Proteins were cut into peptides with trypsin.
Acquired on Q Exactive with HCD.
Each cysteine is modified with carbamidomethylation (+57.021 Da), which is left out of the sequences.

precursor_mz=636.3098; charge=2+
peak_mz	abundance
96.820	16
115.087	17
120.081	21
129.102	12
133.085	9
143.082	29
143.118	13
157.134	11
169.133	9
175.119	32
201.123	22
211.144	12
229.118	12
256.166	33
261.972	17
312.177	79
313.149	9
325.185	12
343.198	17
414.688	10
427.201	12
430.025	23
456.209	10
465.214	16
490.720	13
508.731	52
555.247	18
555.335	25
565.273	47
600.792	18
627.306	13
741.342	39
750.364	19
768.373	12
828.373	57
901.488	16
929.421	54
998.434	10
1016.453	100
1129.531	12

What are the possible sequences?
1. AAISTSWQDHR - firm, 99%

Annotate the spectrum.
a2 115.087 | b2 143.082 | y1 175.119 | internal IS 201.123 | b3 256.166 | y2 312.177 | b4-H2O 325.185 | b4 343.198 | y6^2+ 414.688 | y3 427.201 | y7-H2O^2+ 456.209 | y7^2+ 465.214 | y8^2+ 508.731 | y9^2+ 565.273 | y10^2+ 600.792 | precursor-H2O^2+ 627.306 | y5 741.342 | y6 828.373 | y7 929.421 | y8-H2O 998.434 | y8 1016.453 | y9 1129.531

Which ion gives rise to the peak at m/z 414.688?
The identity of the m/z 414.688 peak is y6^2+: the last 6 residues (SWQDHR), charge 2+.

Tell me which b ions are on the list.
b2, b3 and b4.

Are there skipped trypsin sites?
Zero.

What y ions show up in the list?
y1, y2, y3, y5, y6, y7, y8, y9 and y10.